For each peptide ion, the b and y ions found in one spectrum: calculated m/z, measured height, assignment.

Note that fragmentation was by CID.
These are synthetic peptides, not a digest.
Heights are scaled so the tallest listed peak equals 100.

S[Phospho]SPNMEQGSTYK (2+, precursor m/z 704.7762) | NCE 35
577.761(100) y(10)++
812.378(27) y(7)+
683.336(24) y(6)+
555.277(21) y(5)+
1154.515(11) y(10)+
411.224(9) y(3)+
943.419(9) y(8)+
597.174(8) b(5)+
255.038(5) b(2)+
498.256(5) y(4)+
621.277(4) y(11)++
1057.462(4) y(9)+
310.176(3) y(2)+
466.133(3) b(4)+
726.216(3) b(6)+
854.275(3) b(7)+
472.213(2) y(8)++
911.296(2) b(8)+
1262.439(2) b(11)+
529.235(1) y(9)++
998.328(1) b(9)+

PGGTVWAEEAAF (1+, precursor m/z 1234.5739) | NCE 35
1069.495(100) b(11)+
998.458(77) b(10)+
927.421(44) b(9)+
798.378(23) b(8)+
669.336(14) b(7)+
598.298(11) b(6)+
823.362(9) y(7)+
922.430(3) y(8)+
1023.478(2) y(9)+

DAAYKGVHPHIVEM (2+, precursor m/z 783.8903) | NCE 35
709.365(100) b(13)++
842.416(83) b(8)+
644.844(79) b(12)++
725.365(77) y(6)+
726.377(56) y(13)++
595.309(40) b(11)++
1018.514(38) y(9)+
690.858(24) y(12)++
705.357(24) b(7)+
862.424(17) y(7)+
538.767(13) b(10)++
655.340(13) y(11)++
628.312(12) y(5)+
1146.609(12) y(10)+
1189.611(11) b(11)+
1076.527(9) b(10)+
258.108(8) b(3)+
573.808(8) y(10)++
421.172(6) b(4)+
939.468(5) b(9)+
1288.680(5) b(12)+
378.169(4) y(3)+
606.288(4) b(6)+
1309.672(4) y(11)+
279.101(3) y(2)+
491.253(3) y(4)+
549.267(3) b(5)+
961.492(3) y(8)+
353.182(1) b(7)++
470.238(1) b(9)++
481.250(1) y(8)++
509.761(1) y(9)++
1380.709(1) y(12)+

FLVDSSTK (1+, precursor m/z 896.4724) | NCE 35
422.225(100) y(4)+
537.251(64) y(5)+
636.320(62) y(6)+
562.287(22) b(5)+
750.367(21) b(7)+
335.193(17) y(3)+
475.255(16) b(4)+
749.404(7) y(7)+
360.228(6) b(3)+
261.160(4) b(2)+
649.319(3) b(6)+

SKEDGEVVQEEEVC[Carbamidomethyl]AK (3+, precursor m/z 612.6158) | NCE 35
551.257(100) b(10)++
745.336(100) b(7)+
735.334(92) y(6)+
595.790(90) y(10)++
844.405(85) b(8)+
864.377(82) y(7)+
845.367(80) b(15)++
496.721(77) y(8)++
486.735(75) b(9)++
378.181(63) y(3)+
680.299(63) b(12)++
477.249(58) y(4)+
546.255(55) y(9)++
810.857(48) y(14)++
606.292(45) y(5)+
992.435(45) y(8)+
746.335(43) y(13)++
646.268(37) b(6)+
422.706(32) b(8)++
729.833(32) b(13)++
239.128(25) y(4)++
432.692(25) y(7)++
517.225(23) b(5)+
972.463(23) b(9)+
460.204(20) b(4)+
368.171(17) y(6)++
373.172(17) b(7)++
688.822(17) y(12)++
809.849(17) b(14)++
216.134(10) b(2)+
345.177(10) b(3)+
660.311(10) y(11)++
218.150(7) y(2)+
259.116(7) b(5)++
1101.506(7) b(10)+
323.638(5) b(6)++
615.778(5) b(11)++
1091.504(5) y(9)+
230.606(2) b(4)++
303.649(2) y(5)++

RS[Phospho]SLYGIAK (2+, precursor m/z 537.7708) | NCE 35
857.392(100) b(7)+
218.150(88) y(2)+
928.429(70) b(8)+
751.435(57) y(7)+
388.255(48) y(4)+
324.107(44) b(2)+
687.286(35) b(5)+
551.319(32) y(5)+
744.308(28) b(6)+
429.199(15) b(7)++
331.234(14) y(3)+
524.223(14) b(4)+
372.657(10) b(6)++
464.718(9) b(8)++
918.433(9) y(8)+
664.403(8) y(6)+
276.163(4) y(5)++
344.147(2) b(5)++

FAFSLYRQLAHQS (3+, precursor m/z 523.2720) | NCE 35
675.352(100) y(11)++
601.817(23) y(10)++
710.870(20) y(12)++
219.113(12) b(2)+
501.759(12) y(8)++
558.301(5) y(9)++
442.204(3) y(4)+
667.854(3) b(11)++
366.181(2) b(3)+
443.235(2) b(7)++
507.264(2) b(8)++
563.806(2) b(9)++
683.347(2) y(6)+
420.228(1) y(7)++
555.289(1) y(5)+
566.297(1) b(5)+

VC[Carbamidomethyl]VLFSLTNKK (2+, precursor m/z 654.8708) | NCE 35
837.483(100) y(7)+
950.567(93) y(8)+
1049.635(81) y(9)+
690.414(72) y(6)+
605.337(65) y(10)++
260.106(41) b(2)+
359.175(40) b(3)+
525.321(22) y(9)++
490.298(21) y(4)+
603.382(16) y(5)+
472.259(13) b(4)+
619.327(12) b(5)+
819.443(9) b(7)+
389.251(8) y(3)+
920.491(4) b(8)+
1162.629(4) b(10)+
275.208(3) y(2)+
475.787(3) y(8)++
345.711(2) y(6)++
419.245(2) y(7)++
581.818(2) b(10)++
706.359(2) b(6)+
1034.534(2) b(9)+
1209.666(2) y(10)+

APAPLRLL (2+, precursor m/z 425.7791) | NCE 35
611.424(100) y(5)+
390.261(82) y(7)++
341.734(48) y(6)++
682.461(46) y(6)+
169.097(32) b(2)+
240.134(31) b(3)+
306.216(24) y(5)++
360.232(8) b(7)++
514.371(6) y(4)+
401.287(3) y(3)+
719.456(3) b(7)+
245.186(2) y(2)+
606.372(2) b(6)+
779.514(2) y(7)+
303.690(1) b(6)++
450.271(1) b(5)+